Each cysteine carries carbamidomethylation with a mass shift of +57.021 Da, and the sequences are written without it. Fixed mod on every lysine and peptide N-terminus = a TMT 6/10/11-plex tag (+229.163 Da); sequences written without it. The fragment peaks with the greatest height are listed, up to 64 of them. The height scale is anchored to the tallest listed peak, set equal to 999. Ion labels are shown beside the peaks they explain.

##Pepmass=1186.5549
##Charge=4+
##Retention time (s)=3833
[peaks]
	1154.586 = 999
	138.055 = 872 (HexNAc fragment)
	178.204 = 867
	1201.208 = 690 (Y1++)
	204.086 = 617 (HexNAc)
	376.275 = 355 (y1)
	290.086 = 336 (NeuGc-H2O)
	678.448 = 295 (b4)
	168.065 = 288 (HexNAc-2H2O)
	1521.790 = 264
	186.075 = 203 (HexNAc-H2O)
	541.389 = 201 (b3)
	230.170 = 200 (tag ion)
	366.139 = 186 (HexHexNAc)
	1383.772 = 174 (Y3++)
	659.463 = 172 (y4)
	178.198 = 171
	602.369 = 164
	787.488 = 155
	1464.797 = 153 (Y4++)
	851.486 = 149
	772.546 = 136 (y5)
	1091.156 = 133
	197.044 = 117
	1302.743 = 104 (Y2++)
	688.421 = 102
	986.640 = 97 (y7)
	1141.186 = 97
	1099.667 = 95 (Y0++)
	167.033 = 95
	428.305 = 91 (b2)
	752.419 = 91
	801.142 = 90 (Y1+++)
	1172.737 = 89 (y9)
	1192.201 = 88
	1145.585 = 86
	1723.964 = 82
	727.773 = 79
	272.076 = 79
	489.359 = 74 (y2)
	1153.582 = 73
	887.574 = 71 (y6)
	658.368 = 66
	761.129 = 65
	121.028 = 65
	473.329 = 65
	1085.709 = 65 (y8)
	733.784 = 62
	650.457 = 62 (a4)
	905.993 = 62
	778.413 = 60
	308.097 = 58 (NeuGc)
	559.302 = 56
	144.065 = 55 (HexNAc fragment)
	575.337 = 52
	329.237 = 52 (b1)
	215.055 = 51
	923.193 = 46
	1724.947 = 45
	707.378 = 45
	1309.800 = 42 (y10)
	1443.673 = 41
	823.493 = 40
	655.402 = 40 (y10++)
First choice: VVLHPN[Glycan:HexNAc4Hex5NeuGc3]HSVVDIGLIK isolated at M+1 (confidence 0.90)
Elemental formula: C191[13C]8H327N31[15N]2O97; Share of listed intensity explained: 56%; Cleavages seen: 13 of 15; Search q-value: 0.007; Source protein: Haptoglobin (Hp, Q61646); Position in protein: 177-192; Organism: Mus musculus; Precursor neutral mass: 4742.190 Da (M+1 peak)

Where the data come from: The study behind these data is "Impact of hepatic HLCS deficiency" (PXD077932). The analysed material came from Mus musculus. Recorded for this sample: run type: fraction series; material: liver; genotype: Hlcs floxed; time: 24 h fasted; tmt mix: eGFP-injected control and iCre-injected Hlcs liver knockout; fraction: 8. The digesting enzyme was trypsin. The measurements used Orbitrap Fusion Lumos as the mass spectrometer and HCD for fragmentation.